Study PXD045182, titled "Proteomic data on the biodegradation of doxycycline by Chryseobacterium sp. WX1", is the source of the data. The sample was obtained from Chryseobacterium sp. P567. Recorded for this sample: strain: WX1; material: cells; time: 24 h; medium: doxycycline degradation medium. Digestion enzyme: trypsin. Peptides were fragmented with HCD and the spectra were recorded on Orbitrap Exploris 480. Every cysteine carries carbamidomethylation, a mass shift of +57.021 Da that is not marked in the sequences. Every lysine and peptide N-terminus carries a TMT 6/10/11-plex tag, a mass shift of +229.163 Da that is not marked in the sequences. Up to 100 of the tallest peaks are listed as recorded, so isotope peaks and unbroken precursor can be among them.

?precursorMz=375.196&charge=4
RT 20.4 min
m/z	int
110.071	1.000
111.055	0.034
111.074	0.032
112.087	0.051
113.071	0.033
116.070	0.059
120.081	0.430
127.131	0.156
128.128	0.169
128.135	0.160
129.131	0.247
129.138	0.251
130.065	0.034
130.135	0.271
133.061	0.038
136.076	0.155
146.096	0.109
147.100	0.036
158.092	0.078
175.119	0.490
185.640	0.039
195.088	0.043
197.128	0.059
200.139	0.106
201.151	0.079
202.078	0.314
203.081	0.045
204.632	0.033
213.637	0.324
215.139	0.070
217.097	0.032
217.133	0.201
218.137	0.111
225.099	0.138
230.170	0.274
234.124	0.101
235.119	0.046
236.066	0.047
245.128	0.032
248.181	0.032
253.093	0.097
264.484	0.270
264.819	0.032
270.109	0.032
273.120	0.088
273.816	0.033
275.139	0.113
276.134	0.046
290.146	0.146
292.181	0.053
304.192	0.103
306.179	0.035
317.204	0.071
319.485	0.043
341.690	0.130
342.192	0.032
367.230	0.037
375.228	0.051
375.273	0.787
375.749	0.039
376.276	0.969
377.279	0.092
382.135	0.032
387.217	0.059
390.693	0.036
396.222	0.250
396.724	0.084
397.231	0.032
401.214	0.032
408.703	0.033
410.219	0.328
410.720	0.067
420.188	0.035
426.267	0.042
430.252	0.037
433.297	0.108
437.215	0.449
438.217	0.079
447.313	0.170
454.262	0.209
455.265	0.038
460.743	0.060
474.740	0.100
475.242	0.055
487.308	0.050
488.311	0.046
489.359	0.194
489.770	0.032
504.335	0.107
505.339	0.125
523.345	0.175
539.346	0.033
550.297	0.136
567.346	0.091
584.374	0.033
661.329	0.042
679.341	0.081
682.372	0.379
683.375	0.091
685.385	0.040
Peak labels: 175.119 y(1); 290.146 y(2); 437.215 y(3); 550.297 y(4); 679.341 y(5); 408.703 y(6)^2; 317.204 b(1); 454.262 b(2); 567.346 b(3); 682.372 b(4); 341.690 b(4)^2; 410.219 b(5)^2; 273.816 b(5)^3; 474.740 b(6)^2; 158.092 y(1)-17; 273.120 y(2)-17; 420.188 y(3)-17; 661.329 y(5)-18; 401.214 b(5)-18^2; 426.267 a(2); 539.346 a(3); 225.099 DH-28 internal; 253.093 DH internal; 382.135 DHE internal; 110.071 immonium H; 112.087 immonium R-17; 120.081 immonium F; 230.170 intact tag; 127.131 reporter ion; 128.128 reporter ion; 128.135 reporter ion; 129.131 reporter ion; 129.138 reporter ion; 130.135 reporter ion; 111.074 immonium H+i; 342.192 b(4)^2+i; 410.720 b(5)^2+i; 438.217 y(3)+i; 455.265 b(2)+i; 475.242 b(6)^2+i; 683.375 b(4)+i
Best match: SHIDHEIFDR
Probability correct: 50%
Also possible: SHVEHEIFDR - 45%
More than one sequence is compatible with the scan.